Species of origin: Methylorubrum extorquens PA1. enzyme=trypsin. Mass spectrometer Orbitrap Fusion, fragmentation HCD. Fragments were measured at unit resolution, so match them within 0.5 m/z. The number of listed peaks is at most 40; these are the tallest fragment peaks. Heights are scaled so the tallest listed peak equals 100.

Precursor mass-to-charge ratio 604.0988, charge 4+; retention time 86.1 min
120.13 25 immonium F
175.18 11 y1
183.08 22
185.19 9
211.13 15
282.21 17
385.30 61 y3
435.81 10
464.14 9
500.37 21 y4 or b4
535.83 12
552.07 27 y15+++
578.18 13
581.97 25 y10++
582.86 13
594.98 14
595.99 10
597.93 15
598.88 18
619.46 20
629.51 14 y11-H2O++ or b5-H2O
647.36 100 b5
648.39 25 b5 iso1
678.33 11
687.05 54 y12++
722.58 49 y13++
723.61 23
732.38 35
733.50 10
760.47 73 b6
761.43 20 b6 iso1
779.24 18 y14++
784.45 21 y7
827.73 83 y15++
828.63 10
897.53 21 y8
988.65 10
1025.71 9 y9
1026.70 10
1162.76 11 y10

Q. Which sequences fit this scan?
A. RLETFIPLAPLHQLGNLDPIR - 99%

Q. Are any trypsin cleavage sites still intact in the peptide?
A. 1 left uncut: after R1.

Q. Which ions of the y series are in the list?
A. y1, y3, y7, y8, y9, y10, y12, y13, y14 and y15.